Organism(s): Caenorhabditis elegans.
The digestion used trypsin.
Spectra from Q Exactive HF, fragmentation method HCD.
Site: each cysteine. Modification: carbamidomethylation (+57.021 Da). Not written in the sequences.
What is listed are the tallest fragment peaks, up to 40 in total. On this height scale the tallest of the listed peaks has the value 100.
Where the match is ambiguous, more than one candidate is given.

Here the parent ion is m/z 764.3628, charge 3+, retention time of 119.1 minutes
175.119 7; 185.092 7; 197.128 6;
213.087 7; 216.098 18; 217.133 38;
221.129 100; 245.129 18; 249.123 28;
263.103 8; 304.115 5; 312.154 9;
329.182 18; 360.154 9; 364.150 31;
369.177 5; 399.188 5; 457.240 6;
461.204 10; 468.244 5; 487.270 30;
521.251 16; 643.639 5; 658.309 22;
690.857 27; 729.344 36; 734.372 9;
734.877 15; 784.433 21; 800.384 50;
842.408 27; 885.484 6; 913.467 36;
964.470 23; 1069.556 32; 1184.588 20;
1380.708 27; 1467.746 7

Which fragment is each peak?
y1+ +R 175.119, y4+ +CSV 521.251, y5+ +H 658.309, y6+ +A 729.344, y7+ +A 800.384, y8+ +I 913.467, y8++ 457.240, y10+ +GV 1069.556, y11+ +D 1184.588, y13+ +PV 1380.708, y13++ 690.857, y14+ +S 1467.746, y14++ 734.372, y16++ +SE 842.408, y18++ +PF 964.470, b2+ +TF 249.123, b3+ +D 364.150, b4+ +P 461.204, a2+ 221.129, int SP 185.092, int PV 197.128, int DP 213.087, int PF-CO 217.133, int PF 245.129, int FD 263.103, int SES 304.115, int PVD 312.154, int FDP 360.154, int PVDG 369.177, int SPVD 399.188, int PVDGV 468.244, y14++ isotope 734.877

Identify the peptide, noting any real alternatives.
{"TFDPFSESPVDGVIAAHCSVR": 0.99}
Likely also present: TNLAMLTPTVPGWK/2 at m/z 764.91, with b2+ 216.098, b3+ 329.182, y4+ 487.270, y7+ 784.433, y8+ 885.484